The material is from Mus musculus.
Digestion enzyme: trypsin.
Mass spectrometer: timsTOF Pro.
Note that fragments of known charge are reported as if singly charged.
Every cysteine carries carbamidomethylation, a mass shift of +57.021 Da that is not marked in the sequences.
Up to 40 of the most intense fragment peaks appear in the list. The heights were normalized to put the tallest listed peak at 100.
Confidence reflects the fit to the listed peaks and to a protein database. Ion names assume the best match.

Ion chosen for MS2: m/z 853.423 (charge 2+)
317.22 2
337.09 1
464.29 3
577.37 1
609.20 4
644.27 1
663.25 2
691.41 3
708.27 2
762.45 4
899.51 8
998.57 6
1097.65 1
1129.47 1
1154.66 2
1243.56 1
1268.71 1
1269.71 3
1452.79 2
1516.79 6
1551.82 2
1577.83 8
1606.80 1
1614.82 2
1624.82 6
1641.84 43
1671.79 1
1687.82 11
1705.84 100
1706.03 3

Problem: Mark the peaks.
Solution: 317.22 y3, 464.29 y4, 577.37 y5, 691.41 y6, 762.45 y7, 899.51 y8, 998.57 y9, 1097.65 y10, 1154.66 y11, 1268.71 y12, 1516.79 y14, 337.09 b2, 609.20 b5, 708.27 b6, 1129.47 b10, 1452.79 y14-CH4SO, 644.27 b6-CH4SO, 1705.84 precursor

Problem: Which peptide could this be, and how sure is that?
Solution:
1. (ac)-M(ox)M(ox)TNGVVHANLFGIK (prob. 99%)

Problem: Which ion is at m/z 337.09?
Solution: That's b2 at m/z 337.09, in other words the first 2 residues (MM), charge 1+.